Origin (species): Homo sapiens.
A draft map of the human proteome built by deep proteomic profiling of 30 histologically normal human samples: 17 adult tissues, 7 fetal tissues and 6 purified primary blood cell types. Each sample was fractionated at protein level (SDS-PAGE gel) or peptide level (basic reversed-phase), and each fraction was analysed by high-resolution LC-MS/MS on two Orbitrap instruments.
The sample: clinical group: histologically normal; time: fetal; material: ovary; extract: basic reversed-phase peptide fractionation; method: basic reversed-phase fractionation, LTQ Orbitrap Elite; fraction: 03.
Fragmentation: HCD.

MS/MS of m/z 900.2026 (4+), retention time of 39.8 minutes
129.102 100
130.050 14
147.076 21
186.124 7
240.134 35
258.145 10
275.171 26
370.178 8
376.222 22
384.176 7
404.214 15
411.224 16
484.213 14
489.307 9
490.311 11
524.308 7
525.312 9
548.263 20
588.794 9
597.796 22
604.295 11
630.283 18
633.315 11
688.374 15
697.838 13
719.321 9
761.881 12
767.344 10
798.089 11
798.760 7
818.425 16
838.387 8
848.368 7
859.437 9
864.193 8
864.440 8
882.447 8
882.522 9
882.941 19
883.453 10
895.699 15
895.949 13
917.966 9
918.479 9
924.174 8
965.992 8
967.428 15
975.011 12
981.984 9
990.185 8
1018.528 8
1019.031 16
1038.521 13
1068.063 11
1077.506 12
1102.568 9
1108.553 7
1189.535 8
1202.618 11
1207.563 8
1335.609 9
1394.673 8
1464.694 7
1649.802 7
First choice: AGSGKNDHAEKVAEKLEALSVKEETKEDAEEKQ
Match confidence: almost certain
Modifications: none; Chemical formula: C150H249N43O59; Error: +0.2 ppm; Matched intensity: 62%; Cleavages seen: 25 of 32; Neutral mass: 3596.781 Da
Explained peaks: y1 (147.076), y2 (275.171), y3 (404.214), y5 (604.295), y6 (719.321), y7 (848.368), y9 (1077.506), y11 (1335.609), y14 (1649.802), y17²⁺ (981.984), y18²⁺ (1038.521), y19²⁺ (1102.568), y21²⁺ (1202.618), y26³⁺ (990.185), y32⁴⁺ (882.447), b7 (630.283), b8 (767.344), b8²⁺ (384.176), b9 (838.387), b10 (967.428), b10²⁺ (484.213), b11²⁺ (548.263), b12²⁺ (597.796), b13²⁺ (633.315), b14 (1394.673), b14²⁺ (697.838), b15²⁺ (761.881), b16²⁺ (818.425), b17²⁺ (882.941), b18²⁺ (918.479), b19²⁺ (975.011), b20²⁺ (1018.528), b21²⁺ (1068.063), b23³⁺ (798.089), b31³⁺ (1108.553), y1-NH3 (130.050), y2-NH3 (258.145), y10-NH3 (1189.535), b12-H2O²⁺ (588.794), b19-H2O²⁺ (965.992), p-H2O⁴⁺ (895.699), p-NH3⁴⁺ (895.949), internal GK (186.124), b20²⁺ 13C (1019.031)